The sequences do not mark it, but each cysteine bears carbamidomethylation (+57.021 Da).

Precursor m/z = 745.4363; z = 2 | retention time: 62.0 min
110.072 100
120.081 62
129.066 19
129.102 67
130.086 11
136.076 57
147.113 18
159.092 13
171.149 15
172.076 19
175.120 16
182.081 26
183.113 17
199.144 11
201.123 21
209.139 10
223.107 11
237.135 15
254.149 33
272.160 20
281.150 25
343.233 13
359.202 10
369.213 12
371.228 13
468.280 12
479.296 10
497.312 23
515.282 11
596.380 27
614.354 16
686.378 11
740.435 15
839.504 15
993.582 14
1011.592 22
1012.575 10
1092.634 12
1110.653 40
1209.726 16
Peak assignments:
182.08,y1 +Y
281.15,y2 +V
479.30,y4 +VV
201.12,b2 +IS
272.16,b3 +A
371.23,b4 +V
515.28,b6 +SG
614.35,b7 +V
839.50,b9 +KP
1011.59,b11 +AT
1110.65,b12 +V
1209.73,b13 +V
183.11,b2-H2O
254.15,b3-H2O
993.58,b11-H2O
1092.63,b12-H2O
343.23,a4
171.15,internal VV-CO
199.14,internal VV
369.21,internal PATV
468.28,internal PATVV
136.08,Y immonium
Assignment: ISAVSGVKPATVVVY 0.99
Formula: C69H116N16O20
Monoisotopic mass: 1488.8552 Da
Precursor error: +1.9 ppm
Intensity explained: 48%
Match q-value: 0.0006
Protein: Alpha-macroglobulin receptor-binding domain-containing protein (DPMN_108714, A0A9D4K9B6)
Residues: 272-286
Residues the ladder does not order: I1-S2, S5-G6, K8-P9, A10-T11

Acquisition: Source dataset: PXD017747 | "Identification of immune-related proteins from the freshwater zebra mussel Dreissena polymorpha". The material is from Dreissena polymorpha. Cleavage enzyme: trypsin. Run on Q Exactive HF.